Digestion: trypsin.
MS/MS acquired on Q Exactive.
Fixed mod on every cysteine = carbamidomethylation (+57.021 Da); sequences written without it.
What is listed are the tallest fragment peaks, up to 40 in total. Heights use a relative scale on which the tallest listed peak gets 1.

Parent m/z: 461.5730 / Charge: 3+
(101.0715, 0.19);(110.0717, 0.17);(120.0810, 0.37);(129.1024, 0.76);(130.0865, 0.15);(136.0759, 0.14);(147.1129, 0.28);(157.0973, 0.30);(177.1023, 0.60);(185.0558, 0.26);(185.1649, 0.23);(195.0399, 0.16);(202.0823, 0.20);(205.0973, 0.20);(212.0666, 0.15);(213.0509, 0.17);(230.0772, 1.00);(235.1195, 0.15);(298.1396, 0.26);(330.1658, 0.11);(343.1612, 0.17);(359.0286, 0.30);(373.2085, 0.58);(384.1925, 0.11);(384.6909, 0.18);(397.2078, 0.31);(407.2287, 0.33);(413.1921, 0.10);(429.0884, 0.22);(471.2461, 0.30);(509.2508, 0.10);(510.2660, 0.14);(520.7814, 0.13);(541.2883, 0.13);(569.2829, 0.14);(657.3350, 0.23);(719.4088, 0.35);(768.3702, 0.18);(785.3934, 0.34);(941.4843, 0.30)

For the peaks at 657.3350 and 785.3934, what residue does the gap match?
The residue mass of glutamine (Q) is 128.0586, which matches the gap of 128.0584.

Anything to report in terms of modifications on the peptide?
No modifications to list.

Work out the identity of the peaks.
147.1129 y1 | 373.2085 y3 | 510.2660 y4 | 657.3350 y5 | 785.3934 y6 | 941.4843 y8 | 471.2461 y8²⁺ | 520.7814 y9²⁺ | 230.0772 b2 | 343.1612 b3 | 129.1024 y1-H2O | 130.0865 y1-NH3 | 768.3702 y6-NH3 | 384.1925 y6-H2O²⁺ | 384.6909 y6-NH3²⁺ | 212.0666 b2-H2O | 213.0509 b2-NH3 | 202.0823 a2 | 157.0973 internal-VG | 235.1195 internal-HP | 413.1921 internal-QFH | 101.0715 immonium Q | 110.0717 immonium H | 120.0810 immonium F

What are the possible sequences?
DNLVGVQFHPEK (near certain)

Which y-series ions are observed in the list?
y1, y3, y4, y5, y6, y8 and y9.

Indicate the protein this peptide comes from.
Imidazole glycerol phosphate synthase subunit HisH (hisH, A0A9W6GT93, Methylocystis echinoides), residues 188 to 199; number of other genes with the same peptide: 1.